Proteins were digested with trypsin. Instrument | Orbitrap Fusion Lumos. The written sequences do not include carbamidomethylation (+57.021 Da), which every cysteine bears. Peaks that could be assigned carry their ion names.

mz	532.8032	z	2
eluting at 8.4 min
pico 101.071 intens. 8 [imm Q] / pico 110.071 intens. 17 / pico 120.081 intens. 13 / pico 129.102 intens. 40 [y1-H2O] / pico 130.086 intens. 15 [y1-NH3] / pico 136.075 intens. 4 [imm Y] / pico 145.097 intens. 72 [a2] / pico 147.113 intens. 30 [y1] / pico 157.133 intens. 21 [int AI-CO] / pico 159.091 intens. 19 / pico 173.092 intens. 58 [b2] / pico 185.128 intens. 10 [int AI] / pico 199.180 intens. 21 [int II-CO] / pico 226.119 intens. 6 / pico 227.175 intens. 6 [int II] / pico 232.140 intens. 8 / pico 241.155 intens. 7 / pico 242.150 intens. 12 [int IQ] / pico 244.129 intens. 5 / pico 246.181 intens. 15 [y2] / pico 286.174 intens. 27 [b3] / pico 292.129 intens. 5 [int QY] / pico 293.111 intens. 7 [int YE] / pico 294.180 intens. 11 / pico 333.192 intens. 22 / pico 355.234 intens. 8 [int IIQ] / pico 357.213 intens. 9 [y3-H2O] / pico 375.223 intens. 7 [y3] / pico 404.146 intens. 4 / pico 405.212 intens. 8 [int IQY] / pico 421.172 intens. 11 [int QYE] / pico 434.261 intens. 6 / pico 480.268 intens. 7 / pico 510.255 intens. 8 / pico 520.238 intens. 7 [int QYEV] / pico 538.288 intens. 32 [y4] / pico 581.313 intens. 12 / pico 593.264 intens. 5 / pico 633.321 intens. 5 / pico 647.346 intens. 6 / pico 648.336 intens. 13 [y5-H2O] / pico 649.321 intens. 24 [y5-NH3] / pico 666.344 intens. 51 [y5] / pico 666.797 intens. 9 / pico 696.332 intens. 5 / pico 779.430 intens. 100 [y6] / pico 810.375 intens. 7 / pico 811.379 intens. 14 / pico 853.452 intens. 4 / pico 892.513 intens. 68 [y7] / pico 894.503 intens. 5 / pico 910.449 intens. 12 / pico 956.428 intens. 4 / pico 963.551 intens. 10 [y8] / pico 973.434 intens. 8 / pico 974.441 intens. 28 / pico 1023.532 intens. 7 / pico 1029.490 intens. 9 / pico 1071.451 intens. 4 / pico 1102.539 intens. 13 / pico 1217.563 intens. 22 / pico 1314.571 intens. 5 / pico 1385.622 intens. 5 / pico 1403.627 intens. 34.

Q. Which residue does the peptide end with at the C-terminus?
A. Lysine, symbol K.

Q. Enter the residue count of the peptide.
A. It has 9 residues.

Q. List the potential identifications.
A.
- TAIIQYEVK - confident

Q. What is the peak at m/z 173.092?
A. Peak m/z 173.092 -> b2: the first 2 residues (TA), charge 1+.